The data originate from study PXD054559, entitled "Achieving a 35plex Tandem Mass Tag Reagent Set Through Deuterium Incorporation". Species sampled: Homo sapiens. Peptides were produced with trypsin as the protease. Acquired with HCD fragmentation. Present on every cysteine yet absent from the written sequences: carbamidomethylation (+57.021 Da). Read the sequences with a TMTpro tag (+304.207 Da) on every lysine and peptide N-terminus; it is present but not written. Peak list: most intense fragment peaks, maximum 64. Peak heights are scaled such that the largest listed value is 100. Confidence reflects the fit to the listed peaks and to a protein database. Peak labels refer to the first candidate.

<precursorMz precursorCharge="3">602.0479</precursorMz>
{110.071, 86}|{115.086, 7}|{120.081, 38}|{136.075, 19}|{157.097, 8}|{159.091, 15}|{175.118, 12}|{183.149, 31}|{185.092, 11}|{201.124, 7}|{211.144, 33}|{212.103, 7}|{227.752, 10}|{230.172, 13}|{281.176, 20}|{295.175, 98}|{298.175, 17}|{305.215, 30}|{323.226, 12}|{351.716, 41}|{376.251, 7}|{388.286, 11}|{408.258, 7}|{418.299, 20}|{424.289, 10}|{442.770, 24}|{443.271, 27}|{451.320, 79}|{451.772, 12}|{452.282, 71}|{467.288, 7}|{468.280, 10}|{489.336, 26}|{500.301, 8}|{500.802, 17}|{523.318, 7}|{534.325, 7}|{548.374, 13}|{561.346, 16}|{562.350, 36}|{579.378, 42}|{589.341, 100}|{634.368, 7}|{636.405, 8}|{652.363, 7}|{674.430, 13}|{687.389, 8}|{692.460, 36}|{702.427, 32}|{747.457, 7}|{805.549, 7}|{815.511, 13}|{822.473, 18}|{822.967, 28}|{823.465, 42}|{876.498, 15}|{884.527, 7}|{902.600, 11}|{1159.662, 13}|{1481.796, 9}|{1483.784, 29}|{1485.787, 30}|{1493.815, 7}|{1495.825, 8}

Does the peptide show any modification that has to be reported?
No, none.

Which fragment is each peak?
451.320 = y1 | 579.378 = y2 | 692.460 = y3 | 805.549 = y4 | 902.600 = y5 | 452.282 = b1 | 589.341 = b2 | 295.175 = b2++ | 702.427 = b3 | 351.716 = b3++ | 815.511 = b4 | 408.258 = b4++ | 451.772 = b5++ | 500.301 = b6++ | 562.350 = y2-NH3 | 884.527 = b5-H2O | 442.770 = b5-H2O++ | 424.289 = a1 | 561.346 = a2 | 674.430 = a3 | 157.097 = int SP-CO | 183.149 = int PL-CO | 185.092 = int SP | 201.124 = int IS | 211.144 = int PL | 298.175 = int ISP | 110.071 = imm H | 120.081 = imm F | 305.215 = intact tag | 443.271 = b5-H2O++ 13C

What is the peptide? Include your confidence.
FHLISPLIQK
Certainty: 99%

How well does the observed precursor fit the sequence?
m/z (calc) = 602.0495; error = -2.7 ppm.

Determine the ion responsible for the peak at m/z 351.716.
The peak at m/z 351.716 is b3++: the first 3 residues (FHL), charge 2+.

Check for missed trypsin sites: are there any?
No.

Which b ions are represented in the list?
b1, b2, b3, b4, b5 and b6.